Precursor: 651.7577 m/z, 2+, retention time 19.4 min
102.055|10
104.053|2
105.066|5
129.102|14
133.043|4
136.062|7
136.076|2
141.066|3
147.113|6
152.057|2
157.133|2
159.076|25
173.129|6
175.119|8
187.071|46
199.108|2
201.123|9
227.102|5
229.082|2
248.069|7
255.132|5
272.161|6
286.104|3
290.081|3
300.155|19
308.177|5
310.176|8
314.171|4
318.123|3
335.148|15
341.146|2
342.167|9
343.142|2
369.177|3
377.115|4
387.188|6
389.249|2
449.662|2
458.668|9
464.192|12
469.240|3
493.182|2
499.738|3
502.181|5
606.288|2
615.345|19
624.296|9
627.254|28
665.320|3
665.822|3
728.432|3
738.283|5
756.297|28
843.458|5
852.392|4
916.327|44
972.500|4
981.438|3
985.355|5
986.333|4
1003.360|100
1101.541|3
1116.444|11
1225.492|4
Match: DALSC(+57.02)EYEC(+57.02)R
Posterior probability: 99%
Close rivals: n/a
Formula: C51H79N15O21S2 | Theoretical neutral mass: 1301.5016 Da | Precursor error: -0.6 ppm | Explained intensity: 73% | From protein: Protein FAM98B (FAM98B, Q52LJ0) | Protein positions: 212-221 | Taxon: Homo sapiens | Neutral mass: 1301.501 Da | Residues the ladder does not order: D1-A2
Fragment assignments:
102.055	E immonium
133.043	C(cam) immonium
136.076	Y immonium
159.076	a2
173.129	int LS-CO
175.119	y1
187.071	b2
201.123	int LS
248.069	int SC(+57.02)
272.161	a3
290.081	int C(+57.02)E
300.155	b3
318.123	y2-NH3
335.148	y2
369.177	b4-H2O
377.115	int SC(+57.02)E
387.188	b4
449.662	y6-H2O++
458.668	y6++
464.192	y3
493.182	y7-H2O++
502.181	y7++
627.254	y4
738.283	y5-H2O
756.297	y5
916.327	y6
985.355	y7-H2O
986.333	y7-NH3
1003.360	y7
1116.444	y8

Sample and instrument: Taxonomy: Homo sapiens. Fragmentation used: HCD.